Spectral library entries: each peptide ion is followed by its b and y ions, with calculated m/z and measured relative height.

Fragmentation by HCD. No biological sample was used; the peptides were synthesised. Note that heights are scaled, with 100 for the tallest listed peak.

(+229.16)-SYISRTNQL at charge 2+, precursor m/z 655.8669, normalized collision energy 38
132.102 6 y1
260.160 13 y2
317.202 60 b1
374.203 5 y3
418.745 36 b5^2
469.269 8 b6^2
475.251 2 y4
480.266 73 b2
526.290 37 b7^2
590.320 50 b8^2
593.350 100 b3
631.352 7 y5
680.382 40 b4
718.384 28 y6
831.468 22 y7
836.483 3 b5
937.530 5 b6
994.532 33 y8
1051.573 4 b7

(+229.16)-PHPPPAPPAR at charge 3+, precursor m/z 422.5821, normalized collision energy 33
175.119 16 y1
220.634 6 y4^2
232.645 13 b2^2
281.171 10 b3^2
304.679 11 y6^2
329.697 3 b4^2
343.209 5 y3
353.206 49 y7^2
401.732 20 y8^2
413.742 4 b6^2
440.262 21 y4
464.282 100 b2
511.299 8 y5
608.352 61 y6
705.404 25 y7

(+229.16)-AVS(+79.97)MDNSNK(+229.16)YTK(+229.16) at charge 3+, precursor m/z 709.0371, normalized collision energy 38
301.207 90 b1
376.276 56 y1
400.276 45 b2
477.323 41 y2
499.326 19 y4^2
556.347 12 y5^2
599.863 13 y6^2
640.387 37 y3
656.885 100 y7^2
714.398 11 y8^2
779.919 14 y9^2
997.645 3 y4

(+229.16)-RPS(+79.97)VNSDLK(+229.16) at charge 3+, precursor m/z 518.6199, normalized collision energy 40
193.639 12 b1^2
242.166 12 b2^2
325.665 3 b3^2
376.276 100 y1
386.271 14 b1
432.221 11 b5^2
483.324 4 b2
489.360 88 y2
533.250 5 b7^2
604.387 26 y3
691.419 30 y4
805.462 14 y5
904.530 5 y6

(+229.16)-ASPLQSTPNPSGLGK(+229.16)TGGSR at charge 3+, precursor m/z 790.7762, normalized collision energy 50
175.119 13 y1
262.151 2 y2
301.207 48 b1
319.172 2 y3
376.194 6 y4
388.239 100 b2
477.242 6 y5
485.292 7 b3
531.317 1 y9^2
574.833 1 y10^2
598.376 52 b4
623.359 3 y11^2
726.435 22 b5
813.467 9 b6
834.500 1 y6
891.521 4 y7
914.514 3 b7
1004.605 1 y8
1026.578 1 b17^2
1061.626 4 y9
1148.658 4 y10
1245.711 9 y11
1359.754 2 y12
1456.807 3 y13

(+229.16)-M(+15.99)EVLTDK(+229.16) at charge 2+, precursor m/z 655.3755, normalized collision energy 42
376.276 100 y1
377.206 6 b1
491.303 19 y2
506.248 8 b2
592.350 26 y3
605.317 4 b3
705.434 19 y4
718.401 2 b4
804.503 10 y5
933.545 7 y6

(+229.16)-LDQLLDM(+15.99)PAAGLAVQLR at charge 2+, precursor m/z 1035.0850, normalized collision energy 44
175.119 33 y1
288.203 6 y2
343.254 27 b1
416.262 5 y3
458.281 100 b2
498.303 2 y10^2
515.330 5 y4
586.340 60 b3
699.424 36 b4
756.473 5 y7
812.508 13 b5
827.510 6 y8
898.547 3 y9
927.535 37 b6
995.600 24 y10
1074.570 4 b7

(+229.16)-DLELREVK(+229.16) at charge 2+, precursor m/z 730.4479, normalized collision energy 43
345.197 100 b1
376.276 83 y1
428.758 8 b5^2
437.290 49 y5^2
458.281 33 b2
475.344 42 y2
501.811 4 y6^2
558.353 55 y7^2
587.324 89 b3
604.387 31 y3
700.408 37 b4
760.488 4 y4
873.572 15 y5
985.552 9 b6
1084.620 5 b7
1115.699 13 y7

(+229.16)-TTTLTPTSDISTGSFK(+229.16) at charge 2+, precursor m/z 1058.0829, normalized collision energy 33
331.218 23 b1
376.276 32 y1
432.266 18 b2
523.344 14 y2
533.313 41 b3
610.376 10 y3
646.397 62 b4
667.398 21 y4
684.864 4 y11^2
735.388 2 y12^2
747.445 100 b5
768.445 13 y5
855.477 25 y6
945.545 5 b7
968.561 27 y7
1083.588 5 y8
1147.604 17 b9
1170.620 5 y9
1260.688 5 b10
1271.668 4 y10
1347.720 2 b11
1368.721 45 y11
1448.768 2 b12
1469.769 11 y12
1582.853 4 y13
1683.900 2 y14

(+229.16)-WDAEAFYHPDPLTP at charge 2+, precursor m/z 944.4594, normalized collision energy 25
217.118 1 y2
416.250 3 b1
427.255 12 y4
531.276 8 b2
542.282 1 y5
625.296 10 b8^2
639.335 15 y6
673.822 1 b9^2
731.335 64 b10^2
776.394 4 y7
779.862 4 b11^2
802.393 3 b5
836.404 37 b12^2
886.928 100 b13^2
949.462 5 b6
1112.525 11 b7
1157.563 2 y10
1249.584 26 b8
1357.642 3 y12
1461.664 9 b10
1472.669 2 y13

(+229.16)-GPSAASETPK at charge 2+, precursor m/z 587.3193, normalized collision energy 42
147.113 34 y1
244.166 100 y2
287.192 16 b1
345.213 9 y3
471.276 13 b3
542.314 41 b4
613.351 42 b5
700.383 36 b6
829.425 60 b7
887.447 8 y9
930.473 17 b8